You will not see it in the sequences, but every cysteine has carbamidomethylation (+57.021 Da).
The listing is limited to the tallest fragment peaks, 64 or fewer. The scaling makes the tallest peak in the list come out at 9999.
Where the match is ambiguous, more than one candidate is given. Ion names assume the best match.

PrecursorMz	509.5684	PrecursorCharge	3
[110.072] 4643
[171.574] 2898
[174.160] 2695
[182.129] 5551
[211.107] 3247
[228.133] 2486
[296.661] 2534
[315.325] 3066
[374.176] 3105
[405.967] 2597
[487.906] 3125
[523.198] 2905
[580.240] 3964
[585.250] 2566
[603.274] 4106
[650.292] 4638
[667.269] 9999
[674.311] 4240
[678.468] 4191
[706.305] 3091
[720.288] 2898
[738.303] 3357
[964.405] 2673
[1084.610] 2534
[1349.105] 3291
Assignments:
- 667.27: y5
- 650.29: y11^2
- 674.31: y6-64
- 603.27: y5-64
- 580.24: y4
- 738.30: y6
- 211.11: b2-17
- 720.29: y6-18
- 228.13: b2
Potential peptides: {"LNQFSAQASEEM[Oxidation]R": "90%"}
Monoisotopic mass: 1525.6831 Da
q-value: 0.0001
Protein's organism: Synechocystis sp.
Precursor neutral mass: 1525.683 Da

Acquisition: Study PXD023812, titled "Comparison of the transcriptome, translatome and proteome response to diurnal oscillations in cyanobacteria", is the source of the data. This sample is of Synechocystis sp. PCC 6803 substr. GT-I origin. The study asks why oscillating transcription under day-night cycles does not translate into oscillating protein levels in cyanobacteria. Synechocystis sp. PCC 6803 was grown in a turbidostat photobioreactor under an artificial sinusoidal day-night light regime and sampled at five diurnal time points in duplicate. The runs are the shotgun proteomics layer of a transcriptome, translatome and proteome comparison. The sample: strain: PCC 6803 substrain GT-I; material: cells; medium: BG-11; setting: turbidostat photobioreactor, artificial day-night light regime, 7% CO2. The proteins had been digested by trypsin. Instrument and fragmentation method: Q Exactive HF, HCD.